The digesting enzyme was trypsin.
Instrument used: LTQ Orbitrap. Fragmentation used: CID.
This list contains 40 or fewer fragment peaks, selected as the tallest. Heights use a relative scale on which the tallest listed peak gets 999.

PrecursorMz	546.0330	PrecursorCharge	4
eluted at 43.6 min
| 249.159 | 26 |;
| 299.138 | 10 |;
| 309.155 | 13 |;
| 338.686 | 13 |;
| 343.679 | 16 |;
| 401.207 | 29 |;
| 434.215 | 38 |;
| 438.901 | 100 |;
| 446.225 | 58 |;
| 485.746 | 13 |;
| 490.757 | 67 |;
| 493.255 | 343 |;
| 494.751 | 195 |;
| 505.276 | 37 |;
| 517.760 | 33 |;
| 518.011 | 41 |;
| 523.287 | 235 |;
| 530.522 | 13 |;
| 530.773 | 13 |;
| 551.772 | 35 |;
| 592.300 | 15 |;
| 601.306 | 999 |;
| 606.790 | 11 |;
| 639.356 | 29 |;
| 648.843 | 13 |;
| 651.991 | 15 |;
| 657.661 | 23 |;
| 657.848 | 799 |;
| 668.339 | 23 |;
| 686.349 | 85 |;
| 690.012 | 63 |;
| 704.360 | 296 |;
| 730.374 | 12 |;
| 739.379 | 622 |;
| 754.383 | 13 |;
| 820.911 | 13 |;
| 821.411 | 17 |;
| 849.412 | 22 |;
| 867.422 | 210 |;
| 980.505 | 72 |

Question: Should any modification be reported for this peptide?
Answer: No reportable modification.

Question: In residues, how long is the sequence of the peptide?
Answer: Its length is 19 residues.

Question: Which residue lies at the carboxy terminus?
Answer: Lysine, written K.

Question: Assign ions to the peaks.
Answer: {"401.207": "y10+++", "438.901": "y11+++", "446.225": "y7++", "485.746": "y8-H2O++", "493.255": "y12+++", "494.751": "y8++", "517.760": "y18++++", "518.011": "y18++++ iso1", "523.287": "b6-H2O", "551.772": "y9++", "592.300": "y10-H2O++", "601.306": "y10++", "639.356": "y5", "648.843": "y11-H2O++", "657.661": "y17+++", "657.848": "y11++", "686.349": "b7-H2O", "690.012": "y18+++", "704.360": "b7", "730.374": "y12-H2O++", "739.379": "y12++", "754.383": "y6", "820.911": "y13++", "821.411": "y13++ iso1", "849.412": "b8-H2O", "867.422": "b8", "980.505": "b9"}

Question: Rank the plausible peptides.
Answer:
#1 IPAGTTYYLVNPHDHQNLK, 99%